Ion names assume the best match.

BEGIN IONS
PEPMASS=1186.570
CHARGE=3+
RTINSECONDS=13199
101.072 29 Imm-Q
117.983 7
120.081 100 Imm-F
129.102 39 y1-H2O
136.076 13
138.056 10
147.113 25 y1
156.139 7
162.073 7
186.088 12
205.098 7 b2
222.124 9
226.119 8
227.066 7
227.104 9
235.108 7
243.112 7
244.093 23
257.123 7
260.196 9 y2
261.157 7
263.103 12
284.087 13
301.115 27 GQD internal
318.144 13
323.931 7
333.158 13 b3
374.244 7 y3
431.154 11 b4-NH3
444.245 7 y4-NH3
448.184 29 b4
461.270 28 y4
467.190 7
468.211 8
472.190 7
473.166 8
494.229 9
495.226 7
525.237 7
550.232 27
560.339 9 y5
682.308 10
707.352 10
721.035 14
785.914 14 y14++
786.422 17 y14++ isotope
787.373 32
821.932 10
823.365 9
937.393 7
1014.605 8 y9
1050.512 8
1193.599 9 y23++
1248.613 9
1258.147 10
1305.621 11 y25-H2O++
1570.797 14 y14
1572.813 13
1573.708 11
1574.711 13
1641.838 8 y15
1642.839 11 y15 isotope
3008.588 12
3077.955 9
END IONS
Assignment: FGQDFSTFLEAGVEMAGQ(deam)APSQEDRAQVVSNLK - weak; else FGQDFSTFLEAGVEMAGQAPSQEDRAQVVSNLK picked at isotope +1 - very weak
The 1 Da shift has two readings: isotope or deamidation.
Source protein: Talin-1 (TLN1, Q9Y490)
Taxon: Homo sapiens

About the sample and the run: The origin of the sample is Homo sapiens. Recorded for this sample: material: peripheral blood mononuclear cells; treatment: untreated control; extract: nuclear proteins; method: Q Exactive LC-MS/MS. The sample was digested using trypsin. Method used for fragmentation: HCD.